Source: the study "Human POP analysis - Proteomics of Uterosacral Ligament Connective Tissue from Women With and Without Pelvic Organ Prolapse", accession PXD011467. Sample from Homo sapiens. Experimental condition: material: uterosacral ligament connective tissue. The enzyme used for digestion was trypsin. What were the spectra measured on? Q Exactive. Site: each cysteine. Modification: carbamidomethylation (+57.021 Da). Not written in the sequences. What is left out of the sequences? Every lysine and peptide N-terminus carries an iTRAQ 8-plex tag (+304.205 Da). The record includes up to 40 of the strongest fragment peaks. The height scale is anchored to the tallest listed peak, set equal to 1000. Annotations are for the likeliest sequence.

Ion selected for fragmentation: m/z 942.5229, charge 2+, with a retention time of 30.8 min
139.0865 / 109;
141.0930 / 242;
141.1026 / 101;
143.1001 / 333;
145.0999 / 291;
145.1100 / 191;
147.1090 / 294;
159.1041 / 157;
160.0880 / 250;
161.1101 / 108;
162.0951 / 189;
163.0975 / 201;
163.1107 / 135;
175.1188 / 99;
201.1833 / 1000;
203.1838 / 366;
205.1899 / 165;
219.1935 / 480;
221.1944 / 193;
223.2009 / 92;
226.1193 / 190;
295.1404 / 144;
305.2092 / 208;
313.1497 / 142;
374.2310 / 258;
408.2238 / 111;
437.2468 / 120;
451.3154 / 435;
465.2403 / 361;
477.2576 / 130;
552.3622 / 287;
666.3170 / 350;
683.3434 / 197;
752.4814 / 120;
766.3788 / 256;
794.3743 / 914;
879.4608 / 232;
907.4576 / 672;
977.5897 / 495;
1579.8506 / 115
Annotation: 451.3154 [y1 +K], 552.3622 [y2 +T], 752.4814 [y4 +SI], 977.5897 [y6 +PQ], 465.2403 [b1 +C], 666.3170 [b3 +SN], 794.3743 [b4 +Q], 907.4576 [b5 +L], 437.2468 [a1], 766.3788 [a4], 879.4608 [a5], 295.1404 [int. PQS-H2O], 313.1497 [int. PQS], 305.2092 [tag ion]
Match: CSNQLPQSITK
Confidence in the match: 0.99
PTMs: only the fixed ones
Calculated mass: 1883.0396 Da
Mass error: -4.4 ppm
Share of listed intensity explained: 44%
Backbone bonds with an ion: 7 of 10
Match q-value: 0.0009
From protein: Fibrillin-1 (FBN1, P35555)
Protein positions: 345-355